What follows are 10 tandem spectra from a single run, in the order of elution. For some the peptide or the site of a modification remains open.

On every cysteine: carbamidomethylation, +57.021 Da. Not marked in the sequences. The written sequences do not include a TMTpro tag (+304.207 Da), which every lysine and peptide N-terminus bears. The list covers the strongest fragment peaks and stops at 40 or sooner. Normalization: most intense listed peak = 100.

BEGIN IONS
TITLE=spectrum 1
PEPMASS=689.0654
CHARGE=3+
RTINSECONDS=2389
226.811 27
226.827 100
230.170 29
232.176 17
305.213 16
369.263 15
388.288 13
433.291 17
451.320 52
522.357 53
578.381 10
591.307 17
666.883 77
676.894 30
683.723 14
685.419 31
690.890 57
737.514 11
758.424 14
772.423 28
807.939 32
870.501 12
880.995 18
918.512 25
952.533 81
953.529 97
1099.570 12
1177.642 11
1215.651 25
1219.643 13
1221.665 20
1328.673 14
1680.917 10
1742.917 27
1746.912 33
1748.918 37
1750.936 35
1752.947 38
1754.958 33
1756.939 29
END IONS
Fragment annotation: y1 (451.320) | y2 (522.357) | y3 (685.419) | y5 (870.501) | y8 (1099.570) | y10 (1328.673) | b1 (737.514) | b1^2 (369.263) | b2^2 (433.291) | b8^2 (690.890) | b9^2 (772.423) | b10^2 (807.939) | cleaved tag (305.213)
Putative IDs:
* KQTGGS[+27.9949]GQYAK | 0.85

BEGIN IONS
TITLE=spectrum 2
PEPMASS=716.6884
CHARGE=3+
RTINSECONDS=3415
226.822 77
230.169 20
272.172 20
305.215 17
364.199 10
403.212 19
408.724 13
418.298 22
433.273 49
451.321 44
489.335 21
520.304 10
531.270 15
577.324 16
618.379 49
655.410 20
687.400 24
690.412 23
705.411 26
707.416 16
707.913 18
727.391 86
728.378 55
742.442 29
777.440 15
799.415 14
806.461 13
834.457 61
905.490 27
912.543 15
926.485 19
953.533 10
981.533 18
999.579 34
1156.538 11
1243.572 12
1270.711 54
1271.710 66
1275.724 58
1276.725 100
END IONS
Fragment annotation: y2 (272.172) | y3 (403.212) | y4 (531.270) | y6 (727.391) | y6^2 (364.199) | y8 (926.485) | y10 (1156.538) | y11 (1243.572) | b1 (418.298) | b2 (489.335) | b3 (618.379) | b4 (705.411) | b5 (834.457) | b6 (905.490) | b4-H2O (687.400) | a5 (806.461) | cleaved tag (305.215)
Putative IDs:
* LAESEASN[+0.9840]DQAPVQMPR | 0.85

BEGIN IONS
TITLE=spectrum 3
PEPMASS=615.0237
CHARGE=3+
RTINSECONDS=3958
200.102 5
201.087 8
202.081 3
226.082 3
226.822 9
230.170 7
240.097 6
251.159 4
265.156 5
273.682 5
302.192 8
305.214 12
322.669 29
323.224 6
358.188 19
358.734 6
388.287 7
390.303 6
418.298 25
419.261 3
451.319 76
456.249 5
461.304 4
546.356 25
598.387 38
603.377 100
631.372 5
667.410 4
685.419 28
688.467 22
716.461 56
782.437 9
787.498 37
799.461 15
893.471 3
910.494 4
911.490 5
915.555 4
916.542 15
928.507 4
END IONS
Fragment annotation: y1 (451.319) | y2 (598.387) | y3 (685.419) | y4 (799.461) | y5 (928.507) | b1 (418.298) | b2 (546.356) | b3 (603.377) | b4 (716.461) | b5 (787.498) | b6 (915.555) | y3-H2O (667.410) | y4-NH3 (782.437) | y5-H2O (910.494) | a1 (390.303) | a4 (688.467) | internal AQ (200.102) | internal NS (202.081) | cleaved tag (305.214) | y5-H2O iso1 (911.490)
Putative IDs:
* LQGIAQQ[+0.9840]NSFK | 0.75
* LQGIAQ[+0.9840]QNSFK | 0.20

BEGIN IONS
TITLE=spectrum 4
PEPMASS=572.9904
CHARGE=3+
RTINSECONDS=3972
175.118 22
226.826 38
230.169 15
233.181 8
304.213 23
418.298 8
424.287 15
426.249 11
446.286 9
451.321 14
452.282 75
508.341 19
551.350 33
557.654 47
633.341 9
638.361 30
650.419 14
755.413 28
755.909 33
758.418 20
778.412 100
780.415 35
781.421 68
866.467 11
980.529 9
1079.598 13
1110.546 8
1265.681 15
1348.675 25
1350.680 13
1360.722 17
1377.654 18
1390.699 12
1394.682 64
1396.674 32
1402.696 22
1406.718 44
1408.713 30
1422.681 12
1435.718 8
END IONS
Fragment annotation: y1 (175.118) | y2^2 (304.213) | y4^2 (426.249) | y5 (980.529) | y6 (1079.598) | y7 (1265.681) | y7^2 (633.341) | b1 (452.282) | b2 (638.361) | b4 (866.467) | b6 (1110.546) | a1 (424.287)
Putative IDs:
* FWVES[+27.9949]EKR | 0.90

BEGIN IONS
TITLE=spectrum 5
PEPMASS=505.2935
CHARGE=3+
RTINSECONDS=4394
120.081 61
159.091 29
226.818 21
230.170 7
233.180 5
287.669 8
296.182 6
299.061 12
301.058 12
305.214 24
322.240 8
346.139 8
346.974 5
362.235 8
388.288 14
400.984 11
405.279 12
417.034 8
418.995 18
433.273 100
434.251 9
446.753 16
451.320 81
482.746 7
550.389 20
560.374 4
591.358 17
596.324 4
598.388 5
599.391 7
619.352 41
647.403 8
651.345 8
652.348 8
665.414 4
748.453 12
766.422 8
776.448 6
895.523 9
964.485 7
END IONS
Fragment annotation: y1 (451.320) | y2 (550.389) | y3 (665.414) | y4 (748.453) | y5 (895.523) | b1 (433.273) | b2 (619.352) | b3 (766.422) | b5 (964.485) | y3-H2O (647.403) | a1 (405.279) | a2 (591.358) | internal FT[-18.0106]D (346.139) | imm. F (120.081) | imm. W (159.091) | cleaved tag (305.214)
Putative IDs:
* QWFT[-18.0106]DVK | 0.65
* QWFTD[-18.0106]VK | 0.25

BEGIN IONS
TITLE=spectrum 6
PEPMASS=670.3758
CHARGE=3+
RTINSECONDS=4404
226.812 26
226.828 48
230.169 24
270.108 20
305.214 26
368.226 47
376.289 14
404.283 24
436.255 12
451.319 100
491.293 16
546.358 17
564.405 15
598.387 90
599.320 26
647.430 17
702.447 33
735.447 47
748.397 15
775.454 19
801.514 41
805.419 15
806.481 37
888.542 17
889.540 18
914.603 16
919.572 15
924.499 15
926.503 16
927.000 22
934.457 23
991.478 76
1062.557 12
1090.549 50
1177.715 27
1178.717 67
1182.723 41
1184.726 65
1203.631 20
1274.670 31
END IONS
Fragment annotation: y1 (451.319) | y2 (598.387) | y3 (735.447) | y3^2 (368.226) | y4 (806.481) | y5 (919.572) | b1 (491.293) | b3 (748.397) | b4 (805.419) | b5 (934.457) | b6 (991.478) | b7 (1090.549) | b8 (1203.631) | b9 (1274.670) | a7 (1062.557) | cleaved tag (305.214)
Putative IDs:
* WT[+27.9949]QGEGVIAHFK | 0.90

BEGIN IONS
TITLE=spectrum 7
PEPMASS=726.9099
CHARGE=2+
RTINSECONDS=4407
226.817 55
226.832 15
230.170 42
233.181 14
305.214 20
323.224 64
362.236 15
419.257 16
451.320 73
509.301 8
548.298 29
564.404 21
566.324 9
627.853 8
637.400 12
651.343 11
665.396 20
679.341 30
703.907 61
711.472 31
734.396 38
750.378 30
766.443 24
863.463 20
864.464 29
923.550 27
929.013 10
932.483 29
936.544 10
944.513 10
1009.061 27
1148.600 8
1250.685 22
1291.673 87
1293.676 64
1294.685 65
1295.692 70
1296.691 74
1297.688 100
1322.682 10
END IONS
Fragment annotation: y9 (944.513) | b1 (362.236) | b2 (509.301) | b3 (566.324) | b4 (665.396) | b5 (766.443) | b7 (936.544) | b9-NH3 (1148.600) | a4 (637.400) | cleaved tag (305.214)
Putative IDs:
* GFGVTLGNS[+27.9949]LR | 0.35

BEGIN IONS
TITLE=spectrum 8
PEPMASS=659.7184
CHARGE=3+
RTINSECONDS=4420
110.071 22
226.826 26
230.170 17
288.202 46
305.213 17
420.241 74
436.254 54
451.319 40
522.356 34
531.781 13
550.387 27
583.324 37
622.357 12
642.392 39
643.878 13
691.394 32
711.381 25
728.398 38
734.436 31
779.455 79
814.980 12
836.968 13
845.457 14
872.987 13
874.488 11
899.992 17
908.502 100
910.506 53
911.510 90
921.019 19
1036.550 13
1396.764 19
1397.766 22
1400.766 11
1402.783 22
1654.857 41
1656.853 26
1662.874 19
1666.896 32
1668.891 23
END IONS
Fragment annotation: y1 (451.319) | y2 (522.356) | y4 (734.436) | y8^2 (643.878) | y11^2 (779.455) | b1 (420.241) | b4 (691.394) | b8^2 (622.357) | b10^2 (728.398) | cleaved tag (305.213)
Putative IDs:
* N[+0.9840]GTLPWLRPDAK | 0.75

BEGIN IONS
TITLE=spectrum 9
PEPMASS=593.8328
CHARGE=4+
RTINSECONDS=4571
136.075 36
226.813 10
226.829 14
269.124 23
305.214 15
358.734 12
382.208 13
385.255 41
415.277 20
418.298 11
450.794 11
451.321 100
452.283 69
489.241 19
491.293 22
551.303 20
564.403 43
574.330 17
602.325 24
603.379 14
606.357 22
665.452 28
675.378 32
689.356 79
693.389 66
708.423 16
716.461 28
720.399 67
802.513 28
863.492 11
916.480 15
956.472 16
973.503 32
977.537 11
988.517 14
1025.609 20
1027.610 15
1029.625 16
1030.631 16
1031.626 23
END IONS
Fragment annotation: y1 (451.321) | y2 (564.403) | y3 (665.452) | b1 (491.293) | b3 (720.399) | b6 (988.517) | b2-H2O (574.330) | internal PGN (269.124) | internal PGNI (382.208) | imm. Y (136.075) | cleaved tag (305.214)
Putative IDs:
* WTQPGNIVTN[+0.9840]GAYTLK | 0.80

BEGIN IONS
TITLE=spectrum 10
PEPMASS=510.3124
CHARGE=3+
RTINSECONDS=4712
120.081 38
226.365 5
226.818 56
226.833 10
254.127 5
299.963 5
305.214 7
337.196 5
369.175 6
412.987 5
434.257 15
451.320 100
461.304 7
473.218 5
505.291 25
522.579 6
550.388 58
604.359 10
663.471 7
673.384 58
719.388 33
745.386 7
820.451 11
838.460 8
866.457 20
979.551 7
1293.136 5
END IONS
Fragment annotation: y1 (451.320) | y2 (550.388) | y3 (663.471) | b1 (434.257) | b2 (505.291) | b3 (604.359) | b4 (719.388) | b5 (866.457) | a5 (838.460) | imm. F (120.081) | cleaved tag (305.214)
Putative IDs:
* EAVS[+27.9949]FLVK | 0.90

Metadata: Proteins were digested with trypsin. MS instrument: Orbitrap Fusion Lumos.